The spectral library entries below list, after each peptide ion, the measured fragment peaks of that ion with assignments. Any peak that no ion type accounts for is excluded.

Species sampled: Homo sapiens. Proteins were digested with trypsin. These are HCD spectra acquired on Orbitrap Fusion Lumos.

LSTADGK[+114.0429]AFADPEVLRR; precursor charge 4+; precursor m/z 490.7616
-----
(173.128,13.6) <a2+>
(175.118,15.6) <y1+>
(201.124,14.0) <b2+>
(385.238,100.0) <y6++>
(478.270,20.0) <y8++>
(551.807,16.8) <y9++>
(587.319,50.2) <y10++>
(769.468,18.1) <y6+>
(794.418,17.4) <y13++>
(829.946,11.3) <y14++>
-----
Assignment confidence: near certain, 99%

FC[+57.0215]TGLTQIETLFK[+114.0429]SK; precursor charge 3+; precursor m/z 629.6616
-----
(187.144,18.6) <int. LT-CO>
(215.139,12.9) <int. LT>
(230.113,22.2) <int. TQ>
(234.146,17.8) <y2+>
(308.107,18.3) <b2+>
(390.216,14.9) <int. FK[+114.0429]>
(476.284,46.0) <y3+>
(503.296,11.2) <int. LFK[+114.0429]>
(579.263,22.3) <b5+>
(623.351,100.0) <y4+>
(662.296,21.4) <b6-H2O+>
(736.434,43.1) <y5+>
(790.354,21.0) <b7-H2O+>
(808.365,45.9) <b7+>
(837.483,99.4) <y6+>
(921.446,11.8) <b8+>
(948.514,37.7) <y7-H2O+>
(966.526,90.5) <y7+>
(1079.621,29.7) <y8+>
-----
Assignment confidence: near certain, 99%